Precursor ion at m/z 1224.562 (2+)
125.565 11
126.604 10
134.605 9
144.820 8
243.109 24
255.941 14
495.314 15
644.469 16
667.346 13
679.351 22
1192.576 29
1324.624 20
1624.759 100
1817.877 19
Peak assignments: {"y6": 679.35, "y11": 1192.58, "y15": 1624.76, "b2": 243.11}
Peptide: NQYSMSLPGFMPMIGDAFGQTR
Chance of being right: 60%
Not ruled out: something else, 40%

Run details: Species: Prevotella intermedia ATCC 25611 = DSM 20706. Recorded for this sample: strain: ATCC 25611. The digestion used trypsin. Note that the instrument was Orbitrap Fusion Lumos.